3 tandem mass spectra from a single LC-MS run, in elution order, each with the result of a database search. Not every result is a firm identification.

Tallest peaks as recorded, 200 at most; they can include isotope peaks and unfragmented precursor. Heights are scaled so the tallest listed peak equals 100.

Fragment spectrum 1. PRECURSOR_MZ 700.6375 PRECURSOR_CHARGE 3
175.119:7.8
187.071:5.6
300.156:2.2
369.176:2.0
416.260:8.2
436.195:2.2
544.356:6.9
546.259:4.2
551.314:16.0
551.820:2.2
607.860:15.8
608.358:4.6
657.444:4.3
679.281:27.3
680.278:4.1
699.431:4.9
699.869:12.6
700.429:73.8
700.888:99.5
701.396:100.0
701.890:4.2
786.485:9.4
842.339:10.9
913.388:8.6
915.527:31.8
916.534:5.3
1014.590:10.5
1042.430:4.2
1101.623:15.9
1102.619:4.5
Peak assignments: 175.119 -> y1 +R; 436.195 -> y3 +TC(cam); 679.281 -> y6 +GAD; 842.339 -> y7 +Y; 913.388 -> y8 +A; 1042.430 -> y9 +E; 369.176 -> int GVDP
Proposed sequence: NNGVDPQSMIEAYGADTC(cam)R with an M+2 precursor (prob. 0.80); alternatively NN(deam)GVDPQSMIEAYGADTC(cam)R with an M+1 precursor (prob. 0.10)
The extra dalton could be deamidation or an isotope peak.
Observed mass: 2098.891 Da (M+2 peak)

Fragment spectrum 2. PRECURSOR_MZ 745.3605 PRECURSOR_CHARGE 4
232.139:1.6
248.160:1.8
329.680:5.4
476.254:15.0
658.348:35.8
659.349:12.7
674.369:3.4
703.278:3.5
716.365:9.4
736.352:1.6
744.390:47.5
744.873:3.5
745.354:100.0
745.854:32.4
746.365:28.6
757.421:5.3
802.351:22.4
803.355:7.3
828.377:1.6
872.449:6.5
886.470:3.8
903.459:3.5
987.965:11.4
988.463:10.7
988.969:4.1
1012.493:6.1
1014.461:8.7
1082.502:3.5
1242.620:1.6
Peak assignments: 232.139 -> y2 +GR; 658.348 -> y6; 329.680 -> y6^2; 757.421 -> y7 +V; 886.470 -> y8 +E; 1242.620 -> y12; 703.278 -> b5; 802.351 -> b6 +V; 1012.493 -> b8 +PI; 659.349 -> y6 M+1; 803.355 -> b6 M+1
Proposed sequence: HLYC(cam)EVPISYTDAALGGELEVPTLDGR with an M+3 precursor (prob. 0.90)
Observed mass: 2977.413 Da (M+3 peak) | Order taken from the database: H1-E5, P7-I8, S9-L15, G16-L19, P22-D25, G26-R27

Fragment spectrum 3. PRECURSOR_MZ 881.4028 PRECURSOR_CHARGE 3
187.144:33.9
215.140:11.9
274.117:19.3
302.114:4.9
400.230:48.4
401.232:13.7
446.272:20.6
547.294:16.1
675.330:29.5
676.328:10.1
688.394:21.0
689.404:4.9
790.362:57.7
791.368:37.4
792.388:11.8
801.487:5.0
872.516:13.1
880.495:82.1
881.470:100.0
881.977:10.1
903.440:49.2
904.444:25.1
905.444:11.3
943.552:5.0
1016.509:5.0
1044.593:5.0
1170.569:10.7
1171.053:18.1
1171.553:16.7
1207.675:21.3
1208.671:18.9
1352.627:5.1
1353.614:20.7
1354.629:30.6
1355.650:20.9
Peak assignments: 675.330 -> y6; 790.362 -> y7 +D; 903.440 -> y8 +L; 1016.509 -> y9 +L; 1170.569 -> y21^2; 302.114 -> b2 +DW; 274.117 -> a2; 676.328 -> y6 M+1; 791.368 -> y7 M+1; 904.444 -> y8 M+1; 905.444 -> y8 M+2
Proposed sequence: DWGYEVARDEFGAELLDGGPWMK with an M+1 precursor (prob. 0.60)
Observed mass: 2641.187 Da (M+1 peak)

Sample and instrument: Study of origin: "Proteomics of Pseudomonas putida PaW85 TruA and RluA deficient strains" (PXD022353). Biological source: Pseudomonas putida KT2440. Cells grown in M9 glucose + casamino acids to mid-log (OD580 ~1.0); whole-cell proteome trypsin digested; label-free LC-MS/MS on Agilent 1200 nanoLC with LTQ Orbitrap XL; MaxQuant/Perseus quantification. Conditions of this sample: strain: PaW85 (KT2440 isogenic); material: whole cells; genotype: truA deletion; medium: M9 glucose + casamino acids; time: mid-log phase. Proteolysis was carried out with trypsin. Instrument | LTQ Orbitrap XL.